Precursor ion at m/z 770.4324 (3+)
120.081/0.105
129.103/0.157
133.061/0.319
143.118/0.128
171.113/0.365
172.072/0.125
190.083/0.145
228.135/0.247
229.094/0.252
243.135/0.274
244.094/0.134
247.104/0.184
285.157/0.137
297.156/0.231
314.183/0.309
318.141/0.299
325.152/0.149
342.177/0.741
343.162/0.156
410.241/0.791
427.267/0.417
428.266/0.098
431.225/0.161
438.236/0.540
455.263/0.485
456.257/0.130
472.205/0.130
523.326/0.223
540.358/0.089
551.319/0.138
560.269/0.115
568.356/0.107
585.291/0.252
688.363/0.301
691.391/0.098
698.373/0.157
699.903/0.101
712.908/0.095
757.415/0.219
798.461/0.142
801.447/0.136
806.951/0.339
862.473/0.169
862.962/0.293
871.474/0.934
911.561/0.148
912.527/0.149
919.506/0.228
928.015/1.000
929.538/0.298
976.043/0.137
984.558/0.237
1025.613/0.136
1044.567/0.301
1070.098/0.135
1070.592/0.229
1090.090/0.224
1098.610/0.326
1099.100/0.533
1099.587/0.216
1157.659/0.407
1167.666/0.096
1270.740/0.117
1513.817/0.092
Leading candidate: LGGNLIEVDQILDKIKEIAGGN
ID confidence: 99%
Modified residues: none | Molecular formula: C101H173N27O34 | Precursor error: +5.0 ppm | Share of listed intensity explained: 76% | Bonds covered: 21 of 21 | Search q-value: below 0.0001 | Stretches of unproven order: none
Ions assigned: 928.015 [y17++] | 871.474 [y16++] | 342.177 [b4] | 438.236 [b5-NH3] | 455.263 [b5] | 427.267 [a5] | 1157.659 [y11] | 171.113 [b2] | 806.951 [y15++] | 1098.610 [y21++] | 133.061 [y1] | 314.183 [a4] | 688.363 [y7] | 1044.567 [y10] | 318.141 [y4] | 929.538 [y9] | 862.962 [y16-NH3++] | 243.135 [int IE] | 229.094 [y3-H2O] | 228.135 [b3] | 984.558 [y18++] | 1070.592 [y20++ iso1] | 919.506 [y17-NH3++] | 1090.090 [y21-NH3++] | 757.415 [y14++] | 247.104 [y3] | 862.473 [y16-H2O++] | 431.225 [y5] | 343.162 [int VDQ] | 325.152 [b4-NH3] | 190.083 [y2] | 551.319 [b6-NH3] | 285.157 [int GNL] | 976.043 [y18-NH3++] | 801.447 [y8] | 1070.098 [y20++] | 244.094 [int DQ] | 472.205 [int EVDQ] | 143.118 [a2] | 172.072 [y2-H2O] | 1270.740 [y12] | 560.269 [y6] | 699.903 [y13++] | 691.391 [y13-NH3++] | 1513.817 [y14]

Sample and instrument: Species listed for the study: Nitratidesulfovibrio vulgaris str. Hildenborough and Methanococcus maripaludis S2. The sample: treatment: monoculture; material: whole cells; medium: CCMA medium, anaerobic, 37 °C; time: stationary phase. Proteins were digested with trypsin. Instrument used: Orbitrap Exploris 480. Fragmentation used: HCD.